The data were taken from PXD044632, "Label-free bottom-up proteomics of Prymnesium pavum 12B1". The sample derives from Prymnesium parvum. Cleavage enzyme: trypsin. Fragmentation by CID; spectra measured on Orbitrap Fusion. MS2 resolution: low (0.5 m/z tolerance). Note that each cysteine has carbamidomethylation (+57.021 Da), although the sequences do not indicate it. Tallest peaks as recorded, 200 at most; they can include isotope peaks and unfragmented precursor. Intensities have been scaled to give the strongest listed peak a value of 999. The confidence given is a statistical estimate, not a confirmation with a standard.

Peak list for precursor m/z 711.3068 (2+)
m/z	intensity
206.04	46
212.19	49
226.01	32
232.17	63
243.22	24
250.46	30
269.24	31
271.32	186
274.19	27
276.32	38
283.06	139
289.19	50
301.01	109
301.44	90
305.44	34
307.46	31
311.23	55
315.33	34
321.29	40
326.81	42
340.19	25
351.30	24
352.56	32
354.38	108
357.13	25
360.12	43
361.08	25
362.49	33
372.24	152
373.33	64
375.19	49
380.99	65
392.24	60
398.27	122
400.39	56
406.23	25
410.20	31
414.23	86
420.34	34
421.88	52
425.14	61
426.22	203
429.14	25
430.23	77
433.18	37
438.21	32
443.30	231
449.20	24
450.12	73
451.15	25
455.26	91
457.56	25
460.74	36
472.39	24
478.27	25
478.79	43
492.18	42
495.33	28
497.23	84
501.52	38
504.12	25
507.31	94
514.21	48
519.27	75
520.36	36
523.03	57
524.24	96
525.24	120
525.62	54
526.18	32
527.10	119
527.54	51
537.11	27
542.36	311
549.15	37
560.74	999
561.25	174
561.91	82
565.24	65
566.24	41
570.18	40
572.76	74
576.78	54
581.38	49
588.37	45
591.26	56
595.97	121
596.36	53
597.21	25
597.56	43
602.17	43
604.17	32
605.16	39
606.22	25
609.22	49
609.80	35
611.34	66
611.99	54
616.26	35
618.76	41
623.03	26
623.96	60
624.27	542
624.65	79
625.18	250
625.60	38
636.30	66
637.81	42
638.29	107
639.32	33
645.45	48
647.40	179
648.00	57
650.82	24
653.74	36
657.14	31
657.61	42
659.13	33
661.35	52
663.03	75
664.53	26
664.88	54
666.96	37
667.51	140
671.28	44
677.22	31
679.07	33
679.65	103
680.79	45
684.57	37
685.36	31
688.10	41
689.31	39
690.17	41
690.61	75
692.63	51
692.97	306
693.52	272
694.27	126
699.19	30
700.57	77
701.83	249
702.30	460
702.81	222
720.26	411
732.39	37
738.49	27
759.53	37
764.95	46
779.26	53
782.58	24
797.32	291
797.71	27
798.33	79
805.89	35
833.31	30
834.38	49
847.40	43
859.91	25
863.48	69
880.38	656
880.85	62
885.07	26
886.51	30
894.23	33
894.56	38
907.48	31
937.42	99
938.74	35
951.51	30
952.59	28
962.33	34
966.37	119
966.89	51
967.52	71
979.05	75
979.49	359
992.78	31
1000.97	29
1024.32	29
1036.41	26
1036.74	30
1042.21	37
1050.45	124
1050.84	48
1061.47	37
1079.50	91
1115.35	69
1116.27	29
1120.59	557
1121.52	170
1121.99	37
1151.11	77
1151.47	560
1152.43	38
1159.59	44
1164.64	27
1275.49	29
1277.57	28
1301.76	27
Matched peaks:
mz,ion
243.22,a3
271.32,b3
354.38,b4-H2O
372.24,b4
426.22,b5-NH3
443.30,b5
524.24,b6-H2O
525.24,b6-NH3
542.36,b6
720.26,y6
880.38,y7
886.51,b9
979.49,y8
1050.45,y9
1151.47,y10
1152.43,y10 isotope
1275.49,b12
Shortlist:
#1 NGVTAVCPSNDCK (0.99)
Modified residues: only the fixed ones; Elemental formula: C55H92N18O22S2; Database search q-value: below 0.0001